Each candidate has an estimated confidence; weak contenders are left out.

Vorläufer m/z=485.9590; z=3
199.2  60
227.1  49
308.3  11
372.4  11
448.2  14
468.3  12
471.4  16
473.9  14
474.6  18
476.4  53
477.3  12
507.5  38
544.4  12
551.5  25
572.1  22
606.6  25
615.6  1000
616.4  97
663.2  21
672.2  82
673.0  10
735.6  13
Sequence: IISELREAGARIK (confident, 99%)
Elemental formula: C63H114N20O19
Calculated monoisotopic mass: 1454.8569 Da
Matched intensity: 81%
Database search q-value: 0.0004
Protein match: Fructose-1,6-bisphosphatase class 2 (glpX, Q03224)
Residues: 170-182
Observed mass: 1454.855 Da
Order not fixed by the main ion series: L5-K13
Fragment assignments: 507.5 y9^2 | 572.1 y10^2 +E | 672.2 y12^2 +IS | 227.1 b2 +II | 476.4 b9-18^2 | 199.2 a2 | 615.6 y11^2 or y6

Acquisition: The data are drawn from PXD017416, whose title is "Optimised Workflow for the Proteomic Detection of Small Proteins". Species: Bacillus subtilis subsp. subtilis str. 168. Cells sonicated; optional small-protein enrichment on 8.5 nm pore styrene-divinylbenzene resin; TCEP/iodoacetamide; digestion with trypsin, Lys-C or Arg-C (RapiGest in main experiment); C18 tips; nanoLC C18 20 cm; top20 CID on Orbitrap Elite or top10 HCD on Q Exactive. Recorded for this sample: strain: 168 trp+; material: cells (intracellular proteins); extract: Lys-C digest; method: LTQ Orbitrap Elite, CID. Digestion of the proteins employed trypsin. How were the ions fragmented? By CID. MS2 resolution: low (0.5 m/z tolerance).